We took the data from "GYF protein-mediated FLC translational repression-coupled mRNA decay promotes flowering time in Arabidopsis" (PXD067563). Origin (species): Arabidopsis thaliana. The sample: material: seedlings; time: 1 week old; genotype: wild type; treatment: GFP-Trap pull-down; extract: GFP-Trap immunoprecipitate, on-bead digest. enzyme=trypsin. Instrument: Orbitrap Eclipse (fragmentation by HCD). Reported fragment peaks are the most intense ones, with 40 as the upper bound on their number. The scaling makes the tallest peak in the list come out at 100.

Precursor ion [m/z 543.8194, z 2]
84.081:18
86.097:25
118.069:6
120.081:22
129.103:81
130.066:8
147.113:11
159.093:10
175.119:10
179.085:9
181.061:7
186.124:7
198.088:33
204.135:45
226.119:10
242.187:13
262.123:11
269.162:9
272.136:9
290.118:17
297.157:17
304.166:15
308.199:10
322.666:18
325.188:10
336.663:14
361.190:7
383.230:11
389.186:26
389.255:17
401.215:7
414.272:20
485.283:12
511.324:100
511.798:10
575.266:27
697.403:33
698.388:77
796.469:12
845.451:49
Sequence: IKFPSLPER
Conf.: near certain
Calculated mass: 1085.6233 Da
Error: +0.8 ppm
Explained intensity: 30%
Bonds covered: 5 of 8
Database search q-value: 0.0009
Precursor neutral mass: 1085.624 Da
Order not shown by the fragments: I1-K2, P4-L6
Peaks accounted for: {"imm. K-NH3": 84.081, "imm. L/I": 86.097, "imm. F": 120.081, "y1": 175.119, "b2": 242.187, "y2": 304.166, "b3": 389.255, "y3": 401.215, "y6": 698.388, "y7": 845.451}